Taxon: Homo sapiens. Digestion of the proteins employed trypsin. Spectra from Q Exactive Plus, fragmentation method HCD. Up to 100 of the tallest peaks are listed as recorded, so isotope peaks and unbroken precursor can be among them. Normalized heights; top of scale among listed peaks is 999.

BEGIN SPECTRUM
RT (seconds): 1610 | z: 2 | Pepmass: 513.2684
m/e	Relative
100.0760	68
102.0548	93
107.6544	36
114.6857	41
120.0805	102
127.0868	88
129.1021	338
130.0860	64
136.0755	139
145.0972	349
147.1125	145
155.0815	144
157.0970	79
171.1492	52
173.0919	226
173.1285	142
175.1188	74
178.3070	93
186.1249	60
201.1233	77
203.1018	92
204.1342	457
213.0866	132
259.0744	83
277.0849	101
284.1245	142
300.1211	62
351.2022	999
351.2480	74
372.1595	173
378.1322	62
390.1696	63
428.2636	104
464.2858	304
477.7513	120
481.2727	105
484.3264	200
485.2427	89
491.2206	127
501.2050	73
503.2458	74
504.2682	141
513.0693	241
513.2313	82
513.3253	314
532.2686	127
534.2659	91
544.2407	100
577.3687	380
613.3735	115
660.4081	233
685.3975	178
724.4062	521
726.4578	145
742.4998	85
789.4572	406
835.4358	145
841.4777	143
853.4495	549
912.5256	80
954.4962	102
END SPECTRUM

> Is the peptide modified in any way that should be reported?
Yes, the following: oxidation on M4.

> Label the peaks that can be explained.
y1: 147.1125
y2: 204.1342
y3: 351.2022
y4: 464.2858
y5: 577.3687
y6: 724.4062
y7: 853.4495
y8: 954.4962
y8++: 477.7513
b2: 173.0919
y1-H2O: 129.1021
y1-NH3: 130.0860
y2-H2O: 186.1249
y6-CH4SO: 660.4081
y7-H2O: 835.4358
b2-H2O: 155.0815
b3-H2O: 284.1245
b5-H2O: 544.2407
a2: 145.0972
p-CH4SO++: 481.2727
p-H2O++: 504.2682
EM[Oxidation]-H2O internal: 259.0744
EM[Oxidation] internal: 277.0849
EM[Oxidation]L-H2O internal: 372.1595
TEM[Oxidation] internal: 378.1322
EM[Oxidation]L internal: 390.1696
immonium E: 102.0548
immonium F: 120.0805

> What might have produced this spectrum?
1. ATEM[Oxidation]LIFGK: 0.99

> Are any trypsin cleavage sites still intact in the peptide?
No missed sites.

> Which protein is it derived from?
Enoyl-CoA delta isomerase 2 (ECI2, O75521), residues 296 to 304.